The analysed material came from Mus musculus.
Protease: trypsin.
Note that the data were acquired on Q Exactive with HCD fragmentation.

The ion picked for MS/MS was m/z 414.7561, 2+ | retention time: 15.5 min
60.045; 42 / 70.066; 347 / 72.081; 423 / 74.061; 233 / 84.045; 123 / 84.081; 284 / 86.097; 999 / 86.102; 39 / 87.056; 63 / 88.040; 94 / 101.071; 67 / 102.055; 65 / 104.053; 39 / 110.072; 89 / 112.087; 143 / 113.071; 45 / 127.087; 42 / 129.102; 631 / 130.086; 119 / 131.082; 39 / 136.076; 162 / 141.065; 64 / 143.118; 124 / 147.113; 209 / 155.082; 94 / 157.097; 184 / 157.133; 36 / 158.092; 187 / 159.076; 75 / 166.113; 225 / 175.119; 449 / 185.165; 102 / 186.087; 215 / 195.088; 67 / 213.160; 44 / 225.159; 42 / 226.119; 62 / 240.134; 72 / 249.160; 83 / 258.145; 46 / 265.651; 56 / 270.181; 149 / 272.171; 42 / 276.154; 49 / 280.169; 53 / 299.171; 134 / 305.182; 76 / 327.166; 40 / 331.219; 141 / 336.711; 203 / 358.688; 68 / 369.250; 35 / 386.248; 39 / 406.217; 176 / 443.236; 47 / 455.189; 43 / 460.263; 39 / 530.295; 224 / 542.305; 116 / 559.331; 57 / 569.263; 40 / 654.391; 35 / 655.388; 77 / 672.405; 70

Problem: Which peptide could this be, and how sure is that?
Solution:
* GVIVERR | confident, 99%

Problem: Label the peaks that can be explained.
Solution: 86.097: imm L/I, 129.102: a2, 175.119: y1, 72.081: imm V, 336.711: y5(2+), 158.092: y1-17, 157.097: b2, 270.181: b3, 112.087: imm R-17, 331.219: y2, 84.045: imm E-18, 542.305: y4-17, 185.165: int. VI-28, 655.388: y5-17, 102.055: imm E, 559.331: y4, 280.169: y4(2+), 443.236: y3-17, 213.160: int. VI, 460.263: y3, 386.248: y6(2+), 654.391: b6, 369.250: b4

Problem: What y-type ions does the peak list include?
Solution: y1, y2, y3, y4, y5 and y6.